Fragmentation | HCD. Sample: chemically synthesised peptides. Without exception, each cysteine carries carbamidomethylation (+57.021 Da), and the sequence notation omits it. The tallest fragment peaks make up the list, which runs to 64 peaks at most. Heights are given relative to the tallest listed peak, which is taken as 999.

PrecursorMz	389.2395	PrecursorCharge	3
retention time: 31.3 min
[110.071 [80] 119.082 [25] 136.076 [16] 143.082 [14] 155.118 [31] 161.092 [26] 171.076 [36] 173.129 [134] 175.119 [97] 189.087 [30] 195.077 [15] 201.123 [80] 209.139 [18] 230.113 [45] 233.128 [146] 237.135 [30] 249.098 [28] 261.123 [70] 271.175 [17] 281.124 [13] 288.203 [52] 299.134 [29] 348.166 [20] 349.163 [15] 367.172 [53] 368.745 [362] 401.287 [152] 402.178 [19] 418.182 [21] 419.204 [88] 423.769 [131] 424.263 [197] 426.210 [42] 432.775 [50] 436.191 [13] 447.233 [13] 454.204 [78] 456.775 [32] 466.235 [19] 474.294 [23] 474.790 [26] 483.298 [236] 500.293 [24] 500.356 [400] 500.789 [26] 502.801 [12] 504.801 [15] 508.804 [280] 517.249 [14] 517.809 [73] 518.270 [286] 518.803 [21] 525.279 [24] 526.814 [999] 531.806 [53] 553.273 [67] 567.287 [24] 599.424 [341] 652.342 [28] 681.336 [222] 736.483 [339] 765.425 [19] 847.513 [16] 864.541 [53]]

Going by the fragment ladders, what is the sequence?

The neutral mass of the precursor (m/z 389.2395, 3+) is 1164.697 Da.

y-ion series, C-terminus onward, starting at 19.018 (water plus a proton):
y1 175.119: +156.101 = R
y2 288.203: +113.084 = L/I
y3 401.287: +113.084 = L/I
y4 500.356: +99.069 = V
y5 599.424: +99.068 = V
y6 736.483: +137.059 = H
y7 864.541: +128.058 = Q
The gap from the last y ion to the whole peptide (MH+) is 301.16, which corresponds to a gap, not read here

The b ions, taken from the N-terminus, build up from a proton (1.007):
b2 201.123: +200.116 = a gap (could be L/I + S, or T + V, in either order)
b? 567.287: +366.164 = a gap, not read here
b? 765.425: +198.138 = possibly V + V
Spacing between the final b ion and MH+ minus water: 382.27 = a gap, not read here

Between the cleavages of b 201.123 and y 864.541, by the precursor mass: 101.05 = T

Result: <200.116>TQHVVLLR, incomplete where a mass is shown. L = Leu or Ile.

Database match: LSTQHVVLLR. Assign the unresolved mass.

200.116: LS, 200.116 by calculation
The peptide's calculated mass is 1164.698 Da.

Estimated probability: 0.99
Assigned peaks:
110.071,imm(H)
161.092,internal ST-CO
171.076,internal ST-H2O
173.129,a2
175.119,y1
189.087,internal ST
201.123,b2
209.139,internal HV-CO
230.113,internal TQ
237.135,internal HV
271.175,y2-NH3
288.203,y2
349.163,internal TQH-H2O
367.172,internal TQH
368.745,y6++
401.287,y3
424.263,y7-NH3++
432.775,y7++
454.204,internal STQH
474.294,y8-H2O++
483.298,y8++
500.356,y4
517.809,y9-H2O++
526.814,y9++
567.287,b5
599.424,y5
736.483,y6
765.425,b7
847.513,y7-NH3
864.541,y7